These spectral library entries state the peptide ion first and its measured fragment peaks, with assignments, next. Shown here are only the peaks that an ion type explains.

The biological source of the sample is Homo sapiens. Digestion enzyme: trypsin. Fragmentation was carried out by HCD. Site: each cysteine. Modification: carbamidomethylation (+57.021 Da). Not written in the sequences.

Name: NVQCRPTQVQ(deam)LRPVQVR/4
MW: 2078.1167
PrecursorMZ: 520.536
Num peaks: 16
101.071 23 imm Q
158.092 17 y1-NH3
175.119 99 y1
186.123 570 a2
214.118 106 b2
274.187 119 y2
434.279 161 y7++
498.799 21 y8++
548.329 29 y9++
579.987 292 y14+++
580.323 361 y14+++ isotope
598.368 18 y5
622.674 999 y15+++
655.695 98 y16+++
711.407 94 y12++
711.914 135 y12++ isotope
Match confidence: very strong

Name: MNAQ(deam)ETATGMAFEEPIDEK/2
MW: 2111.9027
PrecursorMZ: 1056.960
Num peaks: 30
246.090 96 b2
276.154 91 y2
315.130 55 NAQ(deam) internal
317.126 83 b3
391.181 280 y3
446.170 111 b4
575.213 113 b5
601.318 999 y5
676.259 118 b6
729.287 258 b7-H2O
730.368 255 y6
747.298 226 b7
830.331 267 b8-H2O
831.321 110 b8-NH3
848.344 261 b8
859.405 355 y7
1006.480 464 y8
1036.414 108 b10
1047.957 409 parent-H2O++
1077.509 740 y9
1089.426 92 b11-H2O
1107.438 210 b11
1208.550 95 y10
1254.499 77 b12
1265.567 693 y11
1366.618 773 y12
1437.659 363 y13
1512.606 107 b14
1538.721 375 y14
1667.753 78 y15
Match confidence: very strong

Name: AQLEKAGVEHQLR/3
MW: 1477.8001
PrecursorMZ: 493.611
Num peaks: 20
110.073 122 imm H
175.120 125 y1
183.078 498 b2-NH3
200.104 933 b2
240.135 111 EK-H2O internal
258.147 79 EK internal
332.680 82 y5-H2O++
416.265 189 y3
419.732 160 y7++
427.243 125 y11+++
519.304 615 y9++
553.323 454 y4
574.819 331 y10-H2O++
583.823 157 y10++
640.362 999 y11++
682.366 430 y5
695.390 98 y12-H2O++
781.437 98 y6
838.459 580 y7
909.494 632 y8
Match confidence: very strong

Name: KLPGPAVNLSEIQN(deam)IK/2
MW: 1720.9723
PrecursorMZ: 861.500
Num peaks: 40
129.102 163 y1-H2O
130.086 22 y1-NH3
147.113 68 y1
155.081 27 PG internal
169.097 16 PA internal
224.176 12 b2-H2O
226.118 11 GPA internal
242.186 43 b2
244.093 13 QN(deam) internal
252.134 11 PGP internal
260.197 136 y2
268.165 16 LPG internal
323.171 84 PGPA internal
357.176 14 IQN(deam) internal
375.223 36 y3
422.240 101 PGPAV internal
485.272 12 y4-H2O
486.259 10 y4-NH3
503.282 28 y4
536.280 25 PGPAVN internal
616.366 35 y5
663.414 16 b7
663.866 102 y12++
692.377 37 y13++
731.899 38 b14++
740.904 999 y14++
745.409 17 y6
797.447 87 y15++
832.439 95 y7
945.523 42 y8
1059.567 153 y9
1158.638 52 y10
1219.711 17 b12
1229.679 19 y11
1326.721 40 y12
1383.746 41 y13
1462.789 35 b14
1463.789 38 b14 isotope
1480.801 108 y14
1575.875 12 b15
Match confidence: strong